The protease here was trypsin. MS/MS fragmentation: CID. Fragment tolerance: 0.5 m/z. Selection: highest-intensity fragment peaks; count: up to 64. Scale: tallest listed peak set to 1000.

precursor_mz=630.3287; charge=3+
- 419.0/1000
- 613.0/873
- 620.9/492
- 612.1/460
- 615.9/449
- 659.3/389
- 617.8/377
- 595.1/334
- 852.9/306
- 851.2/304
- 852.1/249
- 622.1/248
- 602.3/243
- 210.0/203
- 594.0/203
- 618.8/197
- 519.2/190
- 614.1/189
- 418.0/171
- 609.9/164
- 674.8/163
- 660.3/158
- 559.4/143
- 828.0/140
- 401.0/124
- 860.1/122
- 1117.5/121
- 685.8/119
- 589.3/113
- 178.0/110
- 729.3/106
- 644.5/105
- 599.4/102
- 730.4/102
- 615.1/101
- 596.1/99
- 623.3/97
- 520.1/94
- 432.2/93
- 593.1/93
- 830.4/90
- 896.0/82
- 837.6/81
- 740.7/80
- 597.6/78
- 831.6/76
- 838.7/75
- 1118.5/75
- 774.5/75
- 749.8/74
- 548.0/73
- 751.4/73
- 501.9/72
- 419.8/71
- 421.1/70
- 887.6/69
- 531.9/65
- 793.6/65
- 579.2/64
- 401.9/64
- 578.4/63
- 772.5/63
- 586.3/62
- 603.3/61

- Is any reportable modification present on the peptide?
  No, nothing to report.

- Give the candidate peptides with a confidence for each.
  1. AVGYQPTLATDLGGLQER - secure

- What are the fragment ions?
  432.2	y3+
501.9	b10++
519.2	b5+
559.4	b11++
602.3	y5+
603.3	y5+ 13C
615.9	b12++
644.5	b13++
659.3	y6+
660.3	y6+ 13C
685.8	y13++
729.3	b15++
749.8	y14++
772.5	y7+
793.6	b16++
830.4	b8+
860.1	y16++
887.6	y8+
1117.5	b11+
1118.5	b11+ 13C

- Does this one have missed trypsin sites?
  None present.

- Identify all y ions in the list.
  y3, y5, y6, y7, y8, y13, y14 and y16.

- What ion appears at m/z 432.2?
  Ion y3+ is the peak at m/z 432.2: the last 3 residues (QER), charge 1+.